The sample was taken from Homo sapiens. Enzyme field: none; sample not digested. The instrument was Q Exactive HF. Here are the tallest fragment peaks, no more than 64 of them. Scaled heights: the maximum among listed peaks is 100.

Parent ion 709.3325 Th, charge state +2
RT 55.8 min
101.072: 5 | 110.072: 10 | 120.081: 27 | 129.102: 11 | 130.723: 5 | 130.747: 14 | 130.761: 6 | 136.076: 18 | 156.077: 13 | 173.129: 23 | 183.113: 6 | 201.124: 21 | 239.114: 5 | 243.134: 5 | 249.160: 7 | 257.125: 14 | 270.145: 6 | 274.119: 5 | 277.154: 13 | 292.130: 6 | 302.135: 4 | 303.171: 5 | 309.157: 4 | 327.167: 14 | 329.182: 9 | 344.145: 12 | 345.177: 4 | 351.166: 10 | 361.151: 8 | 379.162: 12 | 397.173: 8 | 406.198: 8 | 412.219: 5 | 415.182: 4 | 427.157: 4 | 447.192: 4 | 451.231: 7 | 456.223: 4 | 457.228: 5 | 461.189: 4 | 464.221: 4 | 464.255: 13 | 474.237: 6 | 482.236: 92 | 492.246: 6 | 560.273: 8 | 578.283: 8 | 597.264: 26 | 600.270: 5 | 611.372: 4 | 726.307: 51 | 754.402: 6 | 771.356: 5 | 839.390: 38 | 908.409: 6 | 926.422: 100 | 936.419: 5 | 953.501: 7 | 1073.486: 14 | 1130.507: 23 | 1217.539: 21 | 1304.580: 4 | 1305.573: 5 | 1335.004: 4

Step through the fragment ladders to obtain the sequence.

A precursor at m/z 709.3325 with charge 2+ means a neutral mass of 1416.650 Da.

y fragments, read from the C-terminus, starting with one water and one proton (19.018):
y1 156.077: +137.059 = H
y2 257.125: +101.048 = T
y4 482.236: +225.111 = a gap, perhaps P + Q
y5 597.264: +115.028 = D
y6 726.307: +129.043 = E
y7 839.390: +113.083 = L/I
y8 926.422: +87.032 = S
y9 1073.486: +147.064 = F
y10 1130.507: +57.021 = G
y11 1217.539: +87.032 = S
y12 1304.580: +87.041 = S
Interval from the last y ion to the full peptide (MH+): 113.08 = L/I

In the b series, reading runs from the N-terminus and begins at a proton (1.007):
b2 201.124: +200.117 = a gap, perhaps L/I + S, or T + V
b4 345.177: +144.053 = a gap, perhaps G + S
b5 492.246: +147.069 = F

Reading, N- to C-terminus: LSSGFSLED<225.111>TH (unresolved stretches are given as masses). L stands for leucine or isoleucine, which have the same mass.

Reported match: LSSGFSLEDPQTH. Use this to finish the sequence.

- PQ: calculated 225.111, observed 225.111
Total: 1416.652 Da calculated, 1416.650 Da from the precursor.

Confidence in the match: confident
Ions assigned:
* 101.072 = imm Q
* 110.072 = imm H
* 120.081 = imm F
* 156.077 = y1
* 173.129 = a2
* 183.113 = b2-H2O
* 201.124 = b2
* 239.114 = y2-H2O
* 243.134 = internal LE
* 257.125 = y2
* 270.145 = b3-H2O
* 274.119 = internal SGF-H2O
* 292.130 = internal SGF
* 327.167 = b4-H2O
* 345.177 = b4
* 379.162 = internal SSGF
* 464.221 = y4-H2O
* 474.237 = b5-H2O
* 482.236 = y4
* 492.246 = b5
* 597.264 = y5
* 600.270 = y11-H2O 2+
* 726.307 = y6
* 839.390 = y7
* 908.409 = y8-H2O
* 926.422 = y8
* 1073.486 = y9
* 1130.507 = y10
* 1217.539 = y11
* 1304.580 = y12
* 1305.573 = y12 isotope